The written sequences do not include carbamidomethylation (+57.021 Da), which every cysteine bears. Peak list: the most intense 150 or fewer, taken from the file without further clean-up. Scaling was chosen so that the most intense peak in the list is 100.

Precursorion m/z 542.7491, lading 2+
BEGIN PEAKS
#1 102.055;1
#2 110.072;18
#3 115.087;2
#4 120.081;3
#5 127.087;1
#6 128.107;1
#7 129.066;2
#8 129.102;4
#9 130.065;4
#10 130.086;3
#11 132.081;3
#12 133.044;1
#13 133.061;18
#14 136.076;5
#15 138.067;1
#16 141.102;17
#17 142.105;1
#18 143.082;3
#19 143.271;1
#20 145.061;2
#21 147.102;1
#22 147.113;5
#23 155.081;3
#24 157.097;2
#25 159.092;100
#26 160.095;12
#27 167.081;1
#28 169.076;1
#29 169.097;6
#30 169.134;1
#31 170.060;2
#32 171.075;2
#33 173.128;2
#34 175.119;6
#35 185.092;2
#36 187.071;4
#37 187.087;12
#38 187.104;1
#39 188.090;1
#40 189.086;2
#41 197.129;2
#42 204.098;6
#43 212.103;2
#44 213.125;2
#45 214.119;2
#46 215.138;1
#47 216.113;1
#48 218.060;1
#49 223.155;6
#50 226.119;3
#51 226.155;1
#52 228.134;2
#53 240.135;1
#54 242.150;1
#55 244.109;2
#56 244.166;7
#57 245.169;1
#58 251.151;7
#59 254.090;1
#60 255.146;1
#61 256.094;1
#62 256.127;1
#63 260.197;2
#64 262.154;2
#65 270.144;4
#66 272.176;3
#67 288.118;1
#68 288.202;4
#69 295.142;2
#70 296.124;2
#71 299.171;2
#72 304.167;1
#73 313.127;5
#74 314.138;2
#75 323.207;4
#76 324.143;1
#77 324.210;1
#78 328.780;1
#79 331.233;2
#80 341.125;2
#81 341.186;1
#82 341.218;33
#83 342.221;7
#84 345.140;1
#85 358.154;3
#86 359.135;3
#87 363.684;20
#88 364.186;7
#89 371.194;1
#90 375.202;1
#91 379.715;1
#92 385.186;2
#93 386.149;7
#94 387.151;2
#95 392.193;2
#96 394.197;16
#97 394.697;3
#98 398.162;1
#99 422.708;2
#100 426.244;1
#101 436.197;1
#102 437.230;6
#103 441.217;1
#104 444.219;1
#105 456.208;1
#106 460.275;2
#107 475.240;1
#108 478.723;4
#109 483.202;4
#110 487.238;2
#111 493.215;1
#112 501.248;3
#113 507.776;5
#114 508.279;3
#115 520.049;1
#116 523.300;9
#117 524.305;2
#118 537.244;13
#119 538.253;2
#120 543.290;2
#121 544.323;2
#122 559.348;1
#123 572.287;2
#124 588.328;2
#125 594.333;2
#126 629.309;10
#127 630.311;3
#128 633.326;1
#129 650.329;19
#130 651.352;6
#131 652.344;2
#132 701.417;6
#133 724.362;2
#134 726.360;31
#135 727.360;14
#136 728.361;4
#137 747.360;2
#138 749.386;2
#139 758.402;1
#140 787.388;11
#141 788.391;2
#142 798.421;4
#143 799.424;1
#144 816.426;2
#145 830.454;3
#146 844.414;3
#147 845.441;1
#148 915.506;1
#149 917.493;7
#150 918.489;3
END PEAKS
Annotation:
  147.113 y1
  244.166 y2
  341.218 y3
  501.248 y4
  572.287 y5
  629.309 y6
  726.360 y7
  363.684 y7^2
  359.135 b3
  129.102 y1-H2O
  130.086 y1-NH3
  226.155 y2-H2O
  323.207 y3-H2O
  341.125 b3-H2O
  145.061 a2
  226.119 int. PGA
  386.149 int. PGAC
  483.202 int. PGACP
  133.044 imm C(cam)
  159.092 imm W
  160.095 imm W+i
  245.169 y2+i
  324.210 y3-H2O+i
  342.221 y3+i
  364.186 y7^2+i
  387.151 int. PGAC+i
  630.311 y6+i
  727.360 y7+i
  728.361 y7+2i
Possible identities:
1) DGWPGACPPK (prob. 99%)
Chemical formula: C48H69N13O14S
Explained intensity: 44%
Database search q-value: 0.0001
Protein match: Uncharacterized protein (CHLRE_17g723950v5, A0A2K3CQJ3)
Species: Chlamydomonas reinhardtii
Measured neutral mass: 1083.484 Da
Order taken from the database: D1-W3

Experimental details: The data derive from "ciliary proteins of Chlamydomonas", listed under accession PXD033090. The origin of the sample is Chlamydomonas reinhardtii. The sample: strain: 21gr (CC-1690, mt+); genotype: wild type; material: cilia. The peptides result from digestion with trypsin. Recorded with HCD fragmentation (instrument: Q Exactive HF).